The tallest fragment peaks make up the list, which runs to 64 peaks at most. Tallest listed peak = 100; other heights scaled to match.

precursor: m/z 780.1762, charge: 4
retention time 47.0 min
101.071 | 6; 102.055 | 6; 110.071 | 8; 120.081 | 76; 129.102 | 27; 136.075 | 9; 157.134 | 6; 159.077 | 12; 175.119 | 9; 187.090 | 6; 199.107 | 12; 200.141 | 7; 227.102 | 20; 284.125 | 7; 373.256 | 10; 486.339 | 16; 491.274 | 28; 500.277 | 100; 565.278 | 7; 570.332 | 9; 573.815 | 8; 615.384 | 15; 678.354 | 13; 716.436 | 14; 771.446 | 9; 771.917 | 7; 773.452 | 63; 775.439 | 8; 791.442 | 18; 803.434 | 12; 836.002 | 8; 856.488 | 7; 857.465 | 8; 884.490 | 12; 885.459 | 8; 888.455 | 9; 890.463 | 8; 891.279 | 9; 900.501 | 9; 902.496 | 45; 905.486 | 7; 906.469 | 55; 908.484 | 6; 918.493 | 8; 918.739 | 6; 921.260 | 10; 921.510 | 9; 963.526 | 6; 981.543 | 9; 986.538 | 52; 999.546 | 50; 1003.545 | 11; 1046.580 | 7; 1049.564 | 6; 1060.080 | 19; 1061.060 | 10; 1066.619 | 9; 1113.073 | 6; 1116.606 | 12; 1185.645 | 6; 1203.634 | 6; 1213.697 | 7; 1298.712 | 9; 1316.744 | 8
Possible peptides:
- AIQHDLLDPLSLKLLEGDFPEGTEIVVR [almost certain, 99%]
PTMs: none
Calculated monoisotopic mass: 3116.6758 Da
Error: -0.0 ppm
Explained intensity: 76%
Cleavages seen: 16 of 27
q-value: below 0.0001
From protein: Chaperone protein ClpB (clpB, B2UQD4)
Protein's organism: Akkermansia muciniphila
Precursor neutral mass: 3116.676 Da
Explained peaks: 500.277: y9++, 120.081: imm(F), 773.452: y7+, 906.469: b8+, 986.538: b18++, 999.546: y9+, 902.496: y8+, 491.274: y9-H2O++, 227.102: int. PE, 1060.080: b19++, 791.442: b7+, 486.339: y4+, 615.384: y5+, 716.436: y6+, 678.354: b6+, 1116.606: b10+, 159.077: int. GT, 199.107: int. PE-CO, 884.490: y8-H2O+, 373.256: y3+, 981.543: y9-H2O+, 175.119: y1+, 888.455: b8-H2O+, 1298.712: b12-H2O+, 573.815: y10++, 836.002: b15++, 110.071: imm(H), 885.459: y8-NH3+, 284.125: int. PEG, 565.278: b5+, 102.055: imm(E), 1185.645: b11-H2O+, 1049.564: y19-NH3++, 101.071: imm(Q), 1203.634: b11+, 157.134: a2+

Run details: Taxon: Akkermansia muciniphila ATCC BAA-835. Conditions of this sample: strain: MucT (ATCC BAA-835); material: cells; medium: basal medium; treatment: vehicle control; time: 21 h. Proteolysis: trypsin. Acquired on Orbitrap Exploris 480 with HCD.